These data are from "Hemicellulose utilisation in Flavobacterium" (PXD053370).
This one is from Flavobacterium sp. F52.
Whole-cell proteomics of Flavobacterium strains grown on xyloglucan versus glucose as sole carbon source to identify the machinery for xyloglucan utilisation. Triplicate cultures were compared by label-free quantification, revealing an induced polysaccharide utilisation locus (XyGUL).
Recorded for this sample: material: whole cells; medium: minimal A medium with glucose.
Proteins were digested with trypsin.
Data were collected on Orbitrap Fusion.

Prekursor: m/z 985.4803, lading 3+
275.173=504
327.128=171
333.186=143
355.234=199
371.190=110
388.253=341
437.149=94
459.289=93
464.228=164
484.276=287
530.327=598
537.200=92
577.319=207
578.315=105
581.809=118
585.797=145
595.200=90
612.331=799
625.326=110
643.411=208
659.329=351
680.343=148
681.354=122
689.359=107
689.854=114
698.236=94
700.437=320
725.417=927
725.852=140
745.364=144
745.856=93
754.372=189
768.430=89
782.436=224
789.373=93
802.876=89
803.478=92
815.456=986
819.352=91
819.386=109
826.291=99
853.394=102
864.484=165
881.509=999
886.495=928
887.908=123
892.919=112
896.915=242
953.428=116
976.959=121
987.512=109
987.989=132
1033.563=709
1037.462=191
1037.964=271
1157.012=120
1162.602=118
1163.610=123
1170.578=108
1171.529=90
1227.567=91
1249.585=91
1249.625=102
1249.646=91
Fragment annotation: y3 +AGK = 275.173, y4 +L = 388.253, y5 +A = 459.289, y6 +A = 530.327, y7 +I = 643.411, y8 +G = 700.437, y9 +D = 815.456, y10 +A = 886.495, y11 +F = 1033.563, y12 +E = 1162.602, y12++ = 581.809, y13 +S = 1249.646, y13++ = 625.326, y14++ +Q = 689.359, y16++ +ME = 819.386, y17++ +F = 892.919, y19++ +C[Carbamidomethyl]E = 1037.462, b3 +LQL = 355.234, b4 +E = 484.276, b5 +Q = 612.331, b6 +L = 725.417, b7 +G = 782.436, b8 +V = 881.509, b10 +C[Carbamidomethyl]E = 1170.578, y14-H2O++ = 680.343, y15-NH3++ = 745.364, y23-NH3++ = 1227.567, b8-NH3 = 864.484, QLE internal = 371.190, C[Carbamidomethyl]EF internal = 437.149, EFME internal = 537.200, y19++ iso1 = 1037.964, y12 iso1 = 1163.610
Top candidate: LQLEQLGVC[Carbamidomethyl]EFMEQSEFADGIAALAGK, 99%
Modified residues: carbamidomethylation on C9 | Molecular formula: C129H204N32O43S2 | Calculated mass: 2953.4201 Da | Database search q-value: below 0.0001 | Protein: Ketol-acid reductoisomerase (NADP(+)) (ilvC, A0A444VYI4) | Measured neutral mass: 2953.419 Da | Stretches of unproven order: L1-L3, C9-E10, M12-E13, A25-K27